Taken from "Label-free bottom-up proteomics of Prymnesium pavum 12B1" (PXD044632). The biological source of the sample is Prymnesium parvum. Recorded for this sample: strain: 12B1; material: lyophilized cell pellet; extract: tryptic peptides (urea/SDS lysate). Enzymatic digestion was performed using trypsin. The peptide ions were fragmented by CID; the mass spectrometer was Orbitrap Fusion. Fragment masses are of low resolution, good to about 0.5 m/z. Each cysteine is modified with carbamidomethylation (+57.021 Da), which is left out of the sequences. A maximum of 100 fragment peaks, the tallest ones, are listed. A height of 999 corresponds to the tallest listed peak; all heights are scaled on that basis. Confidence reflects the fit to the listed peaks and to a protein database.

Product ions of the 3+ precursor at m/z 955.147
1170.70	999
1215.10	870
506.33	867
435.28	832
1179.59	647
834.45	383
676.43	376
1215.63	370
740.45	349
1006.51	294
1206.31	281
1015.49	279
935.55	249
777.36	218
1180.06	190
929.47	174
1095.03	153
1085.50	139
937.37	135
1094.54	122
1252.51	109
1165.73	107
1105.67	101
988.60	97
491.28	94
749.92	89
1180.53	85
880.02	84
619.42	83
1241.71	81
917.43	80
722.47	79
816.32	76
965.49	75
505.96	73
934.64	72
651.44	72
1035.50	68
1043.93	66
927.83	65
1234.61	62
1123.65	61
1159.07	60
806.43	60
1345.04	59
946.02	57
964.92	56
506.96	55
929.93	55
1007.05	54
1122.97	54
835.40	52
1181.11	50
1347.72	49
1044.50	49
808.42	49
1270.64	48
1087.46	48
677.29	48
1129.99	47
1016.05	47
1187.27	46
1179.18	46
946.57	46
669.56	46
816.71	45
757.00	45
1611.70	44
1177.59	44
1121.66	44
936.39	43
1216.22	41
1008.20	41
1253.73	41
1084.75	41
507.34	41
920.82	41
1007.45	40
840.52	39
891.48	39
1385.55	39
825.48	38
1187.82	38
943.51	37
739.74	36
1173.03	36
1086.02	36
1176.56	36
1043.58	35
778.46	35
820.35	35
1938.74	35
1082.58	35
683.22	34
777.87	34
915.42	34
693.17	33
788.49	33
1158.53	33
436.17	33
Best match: VMLM[Oxidation]PEKDPNVDLIM[Oxidation]VATGTGIAPYR (prob. 0.60) or VM[Oxidation]LMPEKDPNVDLIM[Oxidation]VATGTGIAPYR (prob. 0.35)
Source protein: ferredoxin--NADP(+) reductase (AB1Y20_018307, A0AB34JQG2); Measured neutral mass: 2862.419 Da
Peak labels (best match): 435.28 is y3, 506.33 is y4, 619.42 is y5, 676.43 is y6, 777.36 is y7, 834.45 is y8, 935.55 is y9, 1006.51 is y10, 1105.67 is y11, 1187.27 is y22 2+, 491.28 is b4, 1270.64 is b11, 749.92 is b13 2+, 806.43 is b14 2+, 880.02 is b15 2+, 929.47 is b16 2+, 1015.49 is b18 2+, 1095.03 is b20 2+, 1179.59 is b22 2+, 1215.10 is b23 2+, 988.60 is y10-H2O, 1347.72 is y13-H2O, 1085.50 is b20-H2O 2+, 1170.70 is b22-H2O 2+, 1206.31 is b23-H2O 2+, 436.17 is y3 iso1, 677.29 is y6 iso1, 835.40 is y8 iso1, 936.39 is y9 iso1